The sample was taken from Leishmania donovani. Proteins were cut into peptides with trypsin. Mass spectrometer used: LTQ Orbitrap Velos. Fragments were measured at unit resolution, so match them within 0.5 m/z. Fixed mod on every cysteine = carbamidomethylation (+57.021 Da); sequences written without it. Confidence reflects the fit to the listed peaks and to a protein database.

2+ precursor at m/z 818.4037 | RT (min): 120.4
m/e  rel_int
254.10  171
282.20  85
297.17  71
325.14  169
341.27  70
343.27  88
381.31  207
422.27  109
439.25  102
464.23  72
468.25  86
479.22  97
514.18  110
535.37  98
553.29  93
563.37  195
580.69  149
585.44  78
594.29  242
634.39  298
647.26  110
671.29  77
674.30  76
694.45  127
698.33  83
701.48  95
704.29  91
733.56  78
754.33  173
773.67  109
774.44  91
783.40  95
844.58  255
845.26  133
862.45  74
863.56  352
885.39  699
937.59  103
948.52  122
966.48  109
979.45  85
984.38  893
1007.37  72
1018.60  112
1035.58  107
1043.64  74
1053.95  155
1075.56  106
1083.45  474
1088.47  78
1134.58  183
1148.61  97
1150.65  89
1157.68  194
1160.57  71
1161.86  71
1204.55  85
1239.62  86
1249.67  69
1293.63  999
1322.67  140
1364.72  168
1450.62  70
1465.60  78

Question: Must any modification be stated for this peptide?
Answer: No reportable modification.

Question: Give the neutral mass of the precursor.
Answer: Evaluating 2 × (m/z − 1.00728) gives 1634.793 Da.

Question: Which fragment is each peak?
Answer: 479.22 y5 | 594.29 y6 +D | 754.33 y7 +C | 885.39 y8 +M | 984.38 y9 +V | 1083.45 y10 +V | 1293.63 y12 +PL | 647.26 y12^2 | 1364.72 y13 +A | 1465.60 y14 +T | 343.27 b4 | 553.29 b6 +PL | 1157.68 b11 | 254.10 b3-H2O | 325.14 b4-H2O | 535.37 b6-H2O | 634.39 b7-H2O | 422.27 y4 or b5-H2O

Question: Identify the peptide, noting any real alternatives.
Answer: VATAPLVVMCDGGMSK
Certainty: confident

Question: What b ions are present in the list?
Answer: b4, b6 and b11.

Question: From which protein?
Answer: Squalene monooxygenase (CGC21_33685, A0A3S7WSP8), residues 207 to 222; number of other genes with the same peptide: 1.

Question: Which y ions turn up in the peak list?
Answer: y5, y6, y7, y8, y9, y10, y12, y13 and y14.